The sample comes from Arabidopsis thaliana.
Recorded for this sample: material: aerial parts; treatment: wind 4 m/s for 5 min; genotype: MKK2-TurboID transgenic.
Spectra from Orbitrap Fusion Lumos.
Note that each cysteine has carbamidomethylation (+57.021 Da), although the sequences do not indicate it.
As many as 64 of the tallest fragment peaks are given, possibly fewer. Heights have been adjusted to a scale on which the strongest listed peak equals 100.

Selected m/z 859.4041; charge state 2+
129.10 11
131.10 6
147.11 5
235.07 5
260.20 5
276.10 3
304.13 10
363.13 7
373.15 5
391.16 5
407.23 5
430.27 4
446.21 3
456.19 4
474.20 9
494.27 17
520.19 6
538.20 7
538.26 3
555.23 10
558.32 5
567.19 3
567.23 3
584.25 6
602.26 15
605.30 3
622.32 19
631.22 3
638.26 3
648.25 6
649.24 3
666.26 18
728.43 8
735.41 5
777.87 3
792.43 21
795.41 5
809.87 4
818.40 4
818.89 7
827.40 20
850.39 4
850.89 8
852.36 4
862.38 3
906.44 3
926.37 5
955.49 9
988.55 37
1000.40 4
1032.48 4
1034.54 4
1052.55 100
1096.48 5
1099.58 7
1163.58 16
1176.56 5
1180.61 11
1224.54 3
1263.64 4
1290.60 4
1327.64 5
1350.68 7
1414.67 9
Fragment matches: a2 at 129.10 | y1 at 147.11 | int(M(ox)S) at 235.07 | y2 at 260.20 | int(M(ox)Q) at 276.10 | b3 at 304.13 | int(SM(ox)Q) at 363.13 | b4-H2O at 373.15 | b4 at 391.16 | y3 at 407.23 | y4-CH4SO at 430.27 | int(QPYG) at 446.21 | b5-CH4SO at 474.20 | y4 at 494.27 | b5-H2O at 520.19 | b5 at 538.20 | y5-CH4SO at 558.32 | b6-CH4SO at 602.26 | y5-NH3 at 605.30 | y5 at 622.32 | a6 at 638.26 | b6-H2O at 648.25 | b6-NH3 at 649.24 | b6 at 666.26 | y7-CH4SO at 728.43 | y6 at 735.41 | y14-CH4SO++ at 777.87 | y7 at 792.43 | y14++ at 809.87 | precursor-CH4SO++ at 827.40 | precursor-H2O++ at 850.39 | precursor-NH3++ at 850.89 | b8-CH4SO at 862.38 | b8 at 926.37 | y8 at 955.49 | y9-CH4SO at 988.55 | b10-CH4SO at 1032.48 | y9-H2O at 1034.54 | y9 at 1052.55 | b10 at 1096.48 | y10-NH3 at 1163.58 | y10 at 1180.61 | b11 at 1224.54 | y11-CH4SO at 1263.64 | y11 at 1327.64 | y12-CH4SO at 1350.68 | y12 at 1414.67
Matches: {"VGM(ox)SM(ox)QPYGIQSM(ox)LK": "99%"}
Modified residues: oxidation on M3, oxidation on M5 and oxidation on M13
Theoretical neutral mass: 1716.7885 Da
Mass error: +3.0 ppm
Bonds covered: 13 of 14
From protein: T-complex protein 1 subunit theta (CCT8, Q94K05)
Residues: 2-16
Precursor neutral mass: 1716.794 Da
Order taken from the database: G2-M3